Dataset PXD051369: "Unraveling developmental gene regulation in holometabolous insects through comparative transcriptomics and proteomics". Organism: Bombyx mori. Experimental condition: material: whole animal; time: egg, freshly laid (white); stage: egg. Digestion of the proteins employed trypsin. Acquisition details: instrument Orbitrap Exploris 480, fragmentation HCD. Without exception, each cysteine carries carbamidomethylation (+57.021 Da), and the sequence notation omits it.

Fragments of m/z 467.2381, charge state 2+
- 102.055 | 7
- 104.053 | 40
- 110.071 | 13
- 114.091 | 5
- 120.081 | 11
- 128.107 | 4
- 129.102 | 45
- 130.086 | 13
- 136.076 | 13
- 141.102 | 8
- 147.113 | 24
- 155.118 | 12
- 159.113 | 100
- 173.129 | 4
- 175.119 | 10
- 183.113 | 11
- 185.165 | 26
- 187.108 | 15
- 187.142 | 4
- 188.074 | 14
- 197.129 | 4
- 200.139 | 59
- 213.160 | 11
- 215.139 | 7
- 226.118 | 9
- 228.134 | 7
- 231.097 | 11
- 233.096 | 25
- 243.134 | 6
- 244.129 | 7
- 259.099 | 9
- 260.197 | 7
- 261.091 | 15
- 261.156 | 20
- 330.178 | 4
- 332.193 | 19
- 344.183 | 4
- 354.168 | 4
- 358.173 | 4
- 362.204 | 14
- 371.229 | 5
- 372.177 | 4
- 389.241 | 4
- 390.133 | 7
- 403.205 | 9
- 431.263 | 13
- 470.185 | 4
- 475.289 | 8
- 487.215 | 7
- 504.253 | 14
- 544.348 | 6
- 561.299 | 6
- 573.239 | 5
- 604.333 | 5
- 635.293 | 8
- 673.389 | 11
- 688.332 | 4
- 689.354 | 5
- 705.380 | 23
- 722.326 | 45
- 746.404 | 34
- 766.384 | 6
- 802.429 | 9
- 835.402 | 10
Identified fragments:
ion	m/z
y1	147.113
y2	261.156
y3	332.193
y4	431.263
y5	544.348
y6	673.389
y7	802.429
b2	261.091
b3	390.133
y1-H2O	129.102
y1-NH3	130.086
y2-NH3	244.129
a2	233.096
internal EEI-H2O	354.168
internal EEI	372.177
imm E	102.055
imm M	104.053
Sequences that fit:
#1 MEEIVANK, probability 99%
Chemical formula: C39H68N10O14S; Calculated mass: 932.4637 Da; Share of listed intensity explained: 31%; Backbone bonds with an ion: 7 of 7; From protein: Presequence protease, mitochondrial (A0A8R2R3P3); Position in protein: 560-567; Precursor neutral mass: 932.462 Da; Stretches of unproven order: none
Probably mixed in: NITEITNK, 2+, precursor 466.76. Ions: b2 228.134, y3 362.204, y4 475.289, y5 604.333, y6 705.380